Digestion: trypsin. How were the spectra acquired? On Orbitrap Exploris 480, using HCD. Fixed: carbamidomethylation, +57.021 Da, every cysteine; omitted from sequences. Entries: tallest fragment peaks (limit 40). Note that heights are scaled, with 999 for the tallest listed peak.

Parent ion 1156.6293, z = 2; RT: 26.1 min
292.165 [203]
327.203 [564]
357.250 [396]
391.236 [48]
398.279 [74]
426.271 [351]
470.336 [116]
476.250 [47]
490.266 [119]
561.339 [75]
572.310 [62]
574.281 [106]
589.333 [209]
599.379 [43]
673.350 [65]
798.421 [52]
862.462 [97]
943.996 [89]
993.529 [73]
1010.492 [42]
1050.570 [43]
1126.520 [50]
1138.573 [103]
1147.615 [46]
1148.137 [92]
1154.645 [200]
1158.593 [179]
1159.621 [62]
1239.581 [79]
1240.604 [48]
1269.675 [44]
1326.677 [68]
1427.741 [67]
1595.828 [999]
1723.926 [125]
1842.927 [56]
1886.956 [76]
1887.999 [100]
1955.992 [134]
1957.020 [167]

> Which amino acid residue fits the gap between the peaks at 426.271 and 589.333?
Here the gap is 163.062, a match for tyrosine (Y) with its residue mass of 163.063.

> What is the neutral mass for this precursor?
Using (m/z − 1.00728) × 2, the mass is 2311.244 Da.

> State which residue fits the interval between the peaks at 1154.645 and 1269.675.
The gap comes to 115.030. The residue that fits is asparagine (N) with deamidation, residue mass 115.027.

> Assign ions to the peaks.
357.250: y3
470.336: y4
599.379: y5
1154.645: y10
1269.675: y11
1326.677: y12
1427.741: y13
1595.828: y15
798.421: y15²⁺
1723.926: y16
862.462: y16²⁺
1886.956: y17
943.996: y17²⁺
993.529: y18²⁺
327.203: b3
426.271: b4
589.333: b5
1842.927: b17
1955.992: b18
572.310: b5-NH3
398.279: a4
561.339: a5
1147.615: precursor-H2O²⁺
292.165: internal YK
391.236: internal VYK
490.266: internal NIVY

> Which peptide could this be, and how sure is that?
VNIVYKPATGN[+0.9840]AQEQVELPLK
Chance of being right: 98%